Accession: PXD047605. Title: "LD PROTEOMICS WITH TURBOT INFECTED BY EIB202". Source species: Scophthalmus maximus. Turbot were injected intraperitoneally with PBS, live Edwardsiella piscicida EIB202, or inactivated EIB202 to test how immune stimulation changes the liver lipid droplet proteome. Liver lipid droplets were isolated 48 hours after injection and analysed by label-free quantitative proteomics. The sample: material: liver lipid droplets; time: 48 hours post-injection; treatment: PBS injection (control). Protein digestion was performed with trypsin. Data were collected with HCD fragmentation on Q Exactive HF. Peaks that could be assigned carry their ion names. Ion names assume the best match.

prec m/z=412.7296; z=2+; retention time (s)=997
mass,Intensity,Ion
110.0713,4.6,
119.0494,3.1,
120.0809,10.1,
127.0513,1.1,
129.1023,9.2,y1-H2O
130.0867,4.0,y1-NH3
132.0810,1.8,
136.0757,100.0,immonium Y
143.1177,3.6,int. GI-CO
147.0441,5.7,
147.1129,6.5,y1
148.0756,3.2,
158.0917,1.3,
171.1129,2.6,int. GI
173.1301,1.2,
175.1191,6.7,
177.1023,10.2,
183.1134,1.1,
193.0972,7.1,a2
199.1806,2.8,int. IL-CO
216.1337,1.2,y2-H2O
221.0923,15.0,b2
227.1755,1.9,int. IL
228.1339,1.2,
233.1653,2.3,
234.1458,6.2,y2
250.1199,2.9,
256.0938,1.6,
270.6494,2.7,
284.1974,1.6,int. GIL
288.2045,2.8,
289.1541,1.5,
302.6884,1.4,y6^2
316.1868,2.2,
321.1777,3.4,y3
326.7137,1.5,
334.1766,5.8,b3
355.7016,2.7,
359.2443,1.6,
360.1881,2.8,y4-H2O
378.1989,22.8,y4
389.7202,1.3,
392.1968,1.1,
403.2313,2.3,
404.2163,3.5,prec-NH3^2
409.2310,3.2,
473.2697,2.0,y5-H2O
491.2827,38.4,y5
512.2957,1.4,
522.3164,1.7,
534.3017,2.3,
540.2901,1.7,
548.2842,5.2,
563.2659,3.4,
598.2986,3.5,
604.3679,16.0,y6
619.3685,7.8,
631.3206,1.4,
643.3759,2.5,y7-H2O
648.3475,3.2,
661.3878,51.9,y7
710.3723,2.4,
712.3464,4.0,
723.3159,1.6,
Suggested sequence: YGILGSSK (0.99)
Elemental formula: C37H61N9O12
Monoisotopic mass: 823.4440 Da
Share of listed intensity explained: 72%
Cleavages seen: 7 of 7
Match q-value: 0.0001
Protein: Phospholipid/glycerol acyltransferase domain-containing protein (agpat3, A0A8D3D3A0)
Residues: 112-119
Protein's organism: Scophthalmus maximus
Observed mass: 823.445 Da